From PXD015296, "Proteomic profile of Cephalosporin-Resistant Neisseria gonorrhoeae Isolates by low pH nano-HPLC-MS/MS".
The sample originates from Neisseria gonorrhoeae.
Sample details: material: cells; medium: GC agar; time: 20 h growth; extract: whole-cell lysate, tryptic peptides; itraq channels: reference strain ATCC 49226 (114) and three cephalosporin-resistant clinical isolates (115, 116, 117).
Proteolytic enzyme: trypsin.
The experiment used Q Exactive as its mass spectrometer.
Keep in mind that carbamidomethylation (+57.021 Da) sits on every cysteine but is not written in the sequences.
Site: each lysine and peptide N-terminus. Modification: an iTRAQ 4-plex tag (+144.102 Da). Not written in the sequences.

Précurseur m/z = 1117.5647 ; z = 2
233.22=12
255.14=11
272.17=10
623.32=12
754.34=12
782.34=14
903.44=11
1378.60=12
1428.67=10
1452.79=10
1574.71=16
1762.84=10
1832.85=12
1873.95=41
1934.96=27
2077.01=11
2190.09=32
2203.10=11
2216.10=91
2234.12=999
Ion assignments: 255.14 (y2-NH3+) | 272.17 (y2+) | 754.34 (a6+) | 782.34 (b6+) | 1378.60 (b11+) | 1452.79 (y13+) | 1762.84 (b15+) | 1832.85 (b16-NH3+) | 1873.95 (y17+) | 2234.12 (parent+)
Candidate sequences:
#1 SEQAAEGVYNYITVASLPR, carrying a sodium ion in place of a proton (+21.982 Da) at an undetermined site 0.40
Precursor neutral mass: 2233.115 Da